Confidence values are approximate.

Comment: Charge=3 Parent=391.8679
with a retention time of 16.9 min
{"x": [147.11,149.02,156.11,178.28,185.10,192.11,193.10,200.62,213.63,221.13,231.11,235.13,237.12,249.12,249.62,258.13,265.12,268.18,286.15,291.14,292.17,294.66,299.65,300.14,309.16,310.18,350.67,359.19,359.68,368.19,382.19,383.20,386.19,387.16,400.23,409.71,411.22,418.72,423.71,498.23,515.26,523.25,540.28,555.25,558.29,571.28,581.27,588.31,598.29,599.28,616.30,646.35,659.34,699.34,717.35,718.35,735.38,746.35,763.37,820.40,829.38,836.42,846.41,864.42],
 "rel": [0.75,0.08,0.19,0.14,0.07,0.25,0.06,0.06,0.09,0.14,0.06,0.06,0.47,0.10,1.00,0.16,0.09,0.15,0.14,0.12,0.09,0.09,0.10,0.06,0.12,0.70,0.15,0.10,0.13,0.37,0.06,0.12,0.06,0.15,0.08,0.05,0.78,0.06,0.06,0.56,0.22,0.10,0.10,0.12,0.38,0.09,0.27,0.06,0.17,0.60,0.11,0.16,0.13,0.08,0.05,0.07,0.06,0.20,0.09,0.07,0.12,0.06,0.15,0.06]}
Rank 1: KRDDTFTYK, 99%
Precursor error: -0.6 ppm
Matched intensity: 72%
Backbone bonds with an ion: 7 of 8
Neutral mass: 1172.582 Da
Fragment ions:
147.11 → y1
310.18 → y2
411.22 → y3
558.29 → y4
659.34 → y5
523.25 → y8++
400.23 → b3
200.62 → b3++
515.26 → b4
258.13 → b4++
616.30 → b5
763.37 → b6
382.19 → b6++
864.42 → b7
292.17 → y2-H2O
540.28 → y4-H2O
268.18 → b2-NH3
383.20 → b3-NH3
192.11 → b3-NH3++
498.23 → b4-NH3
249.12 → b4-H2O++
249.62 → b4-NH3++
598.29 → b5-H2O
599.28 → b5-NH3
299.65 → b5-H2O++
300.14 → b5-NH3++
746.35 → b6-NH3
846.41 → b7-H2O
423.71 → b7-H2O++
588.31 → a5
735.38 → a6
836.42 → a7
386.19 → precursor-NH3+++
237.12 → internal-TY-CO
265.12 → internal-TY
387.16 → internal-RDD

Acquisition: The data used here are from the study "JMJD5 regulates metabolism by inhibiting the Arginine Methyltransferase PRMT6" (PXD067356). Organisms in this study: Homo sapiens and Mus musculus. Recorded for this sample: genotype: JMJD5 catalytically dead mutant. The sample was digested using trypsin. For these measurements the instrument was Orbitrap Fusion Lumos and fragmentation was done by HCD.